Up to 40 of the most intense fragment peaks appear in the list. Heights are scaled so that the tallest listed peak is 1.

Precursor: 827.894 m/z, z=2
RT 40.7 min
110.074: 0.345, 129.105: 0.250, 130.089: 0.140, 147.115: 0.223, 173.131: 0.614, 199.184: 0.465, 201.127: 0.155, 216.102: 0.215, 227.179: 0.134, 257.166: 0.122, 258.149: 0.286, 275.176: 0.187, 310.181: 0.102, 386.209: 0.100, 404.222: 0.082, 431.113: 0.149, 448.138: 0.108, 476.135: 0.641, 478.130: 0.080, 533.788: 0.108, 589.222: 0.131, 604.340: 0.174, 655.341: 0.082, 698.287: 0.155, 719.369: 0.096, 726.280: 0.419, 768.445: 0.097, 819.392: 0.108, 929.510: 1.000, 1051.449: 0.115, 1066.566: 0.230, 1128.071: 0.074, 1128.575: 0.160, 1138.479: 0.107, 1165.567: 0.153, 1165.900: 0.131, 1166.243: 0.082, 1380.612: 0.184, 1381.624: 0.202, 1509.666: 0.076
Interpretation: [Carbamyl]-GSGAC[Carbamidomethyl]LHPLDSLEQK, 99%
Monoisotopic mass: 1653.7781 Da | Share of listed intensity explained: 55% | Source protein: EF-hand calcium-binding domain-containing protein 4B (CRACR2A, Q9BSW2) | Protein positions: 25-39 | Taxon: Homo sapiens | Observed mass: 1653.773 Da | Residues the ladder does not order: G1-L6, P8-L9, S11-L12
Ion assignments: y1 at 147.115, y2 at 275.176, y3 at 404.222, y5 at 604.340, y6 at 719.369, y8 at 929.510, y9 at 1066.566, y9++ at 533.788, y1-H2O at 129.105, y1-NH3 at 130.089, y2-H2O at 257.166, y2-NH3 at 258.149, y3-H2O at 386.209, p-NH3++ at 819.392, int SL-CO at 173.131, int SL at 201.127, int SGA at 216.102, int PLDSLE at 655.341, imm H at 110.074

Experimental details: Sample source (organism): Homo sapiens. enzyme=trypsin. Fragmentation technique: HCD.